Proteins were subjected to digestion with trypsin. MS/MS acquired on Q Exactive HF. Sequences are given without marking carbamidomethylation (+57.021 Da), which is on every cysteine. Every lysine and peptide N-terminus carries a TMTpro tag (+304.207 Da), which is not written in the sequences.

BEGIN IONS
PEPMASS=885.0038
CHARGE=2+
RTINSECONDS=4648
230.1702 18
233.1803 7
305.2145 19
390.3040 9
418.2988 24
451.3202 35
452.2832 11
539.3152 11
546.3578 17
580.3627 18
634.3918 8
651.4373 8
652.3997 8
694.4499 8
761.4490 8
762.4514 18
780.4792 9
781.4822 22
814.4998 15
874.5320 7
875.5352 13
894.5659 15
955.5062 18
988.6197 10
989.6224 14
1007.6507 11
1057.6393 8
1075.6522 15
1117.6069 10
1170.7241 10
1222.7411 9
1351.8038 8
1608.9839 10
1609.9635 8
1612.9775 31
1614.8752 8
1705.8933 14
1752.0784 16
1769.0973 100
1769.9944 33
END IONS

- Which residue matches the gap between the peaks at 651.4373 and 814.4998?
  It works out to 163.0625, which fits tyrosine (Y) (residue mass 163.0633).

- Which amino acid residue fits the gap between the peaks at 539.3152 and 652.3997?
  The gap amounts to 113.0845; the matching residue is leucine or isoleucine (L/I) at residue mass 113.0841.

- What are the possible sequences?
  FSISTDYSLK 99%

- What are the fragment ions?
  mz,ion
305.2145,whole tag
451.3202,y1
452.2832,b1
539.3152,b2
634.3918,b3-H2O
651.4373,y3
652.3997,b3
814.4998,y4
955.5062,b6
1117.6069,y7

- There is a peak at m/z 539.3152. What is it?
  m/z 539.3152 corresponds to b2, i.e. the first 2 residues (FS), charge 1+.

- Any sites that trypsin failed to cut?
  The peptide contains none.

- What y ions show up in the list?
  y1, y3, y4 and y7.